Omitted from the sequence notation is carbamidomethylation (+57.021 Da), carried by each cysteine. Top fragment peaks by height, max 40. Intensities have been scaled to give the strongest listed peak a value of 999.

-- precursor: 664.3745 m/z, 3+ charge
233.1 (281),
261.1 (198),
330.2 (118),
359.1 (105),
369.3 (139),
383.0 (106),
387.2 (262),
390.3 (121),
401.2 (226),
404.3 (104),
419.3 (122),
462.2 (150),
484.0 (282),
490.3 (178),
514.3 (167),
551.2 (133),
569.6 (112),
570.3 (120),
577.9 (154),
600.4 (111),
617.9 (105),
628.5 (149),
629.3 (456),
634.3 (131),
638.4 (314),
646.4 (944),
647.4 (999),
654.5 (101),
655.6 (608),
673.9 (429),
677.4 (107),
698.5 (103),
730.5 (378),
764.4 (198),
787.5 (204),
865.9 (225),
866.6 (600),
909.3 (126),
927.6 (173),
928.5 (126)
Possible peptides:
#1 FLGTLLAHGDQLRPAPER	90%
PTMs: none; Matched intensity: 38%; Source protein: Dihydropteroate synthase (H641_05205, U1GF95); Position in protein: 249-266; Protein's organism: Cutibacterium granulosum
Annotated peaks:
629.3: y11-H2O++
673.9: y12++
730.5: y13++
638.4: y11++
484.0: y8++
233.1: a2
401.2: y3
865.9: y16++
261.1: b2
514.3: b5-H2O
551.2: y5-H2O
634.3: b12++
909.3: b17++
419.3: b4
570.3: y10++
698.5: b7-H2O

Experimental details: The biological source of the sample is Cutibacterium granulosum DSM 20700. Digest: trypsin. Peptides were fragmented with CID and the spectra were recorded on Orbitrap Fusion Lumos. MS2 resolution: low (0.5 m/z tolerance).